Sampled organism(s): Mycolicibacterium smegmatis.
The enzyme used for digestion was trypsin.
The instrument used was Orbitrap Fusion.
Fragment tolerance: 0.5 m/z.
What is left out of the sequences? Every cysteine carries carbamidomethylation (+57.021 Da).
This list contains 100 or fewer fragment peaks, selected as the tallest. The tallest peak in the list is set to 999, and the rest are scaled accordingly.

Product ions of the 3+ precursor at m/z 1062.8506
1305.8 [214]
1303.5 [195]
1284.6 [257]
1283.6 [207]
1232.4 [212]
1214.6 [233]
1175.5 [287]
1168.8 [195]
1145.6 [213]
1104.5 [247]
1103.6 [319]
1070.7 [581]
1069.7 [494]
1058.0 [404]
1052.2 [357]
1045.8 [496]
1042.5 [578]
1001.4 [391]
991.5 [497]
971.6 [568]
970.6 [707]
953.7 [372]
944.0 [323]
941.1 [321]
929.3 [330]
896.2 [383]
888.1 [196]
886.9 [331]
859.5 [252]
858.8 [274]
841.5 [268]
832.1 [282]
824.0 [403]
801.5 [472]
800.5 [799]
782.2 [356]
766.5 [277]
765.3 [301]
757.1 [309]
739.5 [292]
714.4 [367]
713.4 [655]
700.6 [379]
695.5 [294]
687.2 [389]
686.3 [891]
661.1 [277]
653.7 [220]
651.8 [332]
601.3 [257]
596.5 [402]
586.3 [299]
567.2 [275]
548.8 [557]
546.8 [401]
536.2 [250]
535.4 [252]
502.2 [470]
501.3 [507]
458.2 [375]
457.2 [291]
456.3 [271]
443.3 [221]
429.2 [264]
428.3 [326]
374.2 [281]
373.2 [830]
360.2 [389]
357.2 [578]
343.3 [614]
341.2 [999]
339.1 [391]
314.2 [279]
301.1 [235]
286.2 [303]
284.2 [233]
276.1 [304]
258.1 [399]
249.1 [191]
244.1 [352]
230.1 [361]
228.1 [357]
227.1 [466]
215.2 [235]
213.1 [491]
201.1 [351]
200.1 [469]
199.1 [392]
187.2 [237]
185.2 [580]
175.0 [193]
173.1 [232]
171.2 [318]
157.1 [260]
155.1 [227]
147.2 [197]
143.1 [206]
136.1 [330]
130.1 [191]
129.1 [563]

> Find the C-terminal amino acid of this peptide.
K, lysine.

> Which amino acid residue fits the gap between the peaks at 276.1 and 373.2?
For a gap of 97.1, the match is proline (P), with residue mass 97.1.

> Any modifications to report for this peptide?
No modifications to list.

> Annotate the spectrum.
y1 +K 147.2 | y2 +E 276.1 | y3 +P 373.2 | y3^2 187.2 | y4 +K 501.3 | y6 +PD 713.4 | y7 +S 800.5 | y9 +GI 970.6 | y10 +V 1069.7 | y10^2 535.4 | y12 +DV 1283.6 | b2 +QA 200.1 | b3 +C 360.2 | b11^2 661.1 | b14^2 +LND 832.1 | b16^2 +AG 896.2 | y1-H2O 129.1 | b4-H2O 457.2 | b11-NH3 1303.5 | y3 iso1 374.2 | y6 iso1 714.4 | y7 iso1 801.5

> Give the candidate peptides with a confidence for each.
QACDFRDNLAELNDAGLDVVGISPDKPEK
Reliability: 0.99

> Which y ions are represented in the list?
y1, y2, y3, y4, y6, y7, y9, y10 and y12.

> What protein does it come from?
thioredoxin-dependent peroxiredoxin (MSMEG_4753, A0R1H3), residues 52 to 80.

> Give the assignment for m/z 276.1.
The m/z 276.1 peak is y2, meaning the last 2 residues (EK), charge 1+.

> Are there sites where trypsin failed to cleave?
Cleavage was missed after R6, for a total of 1.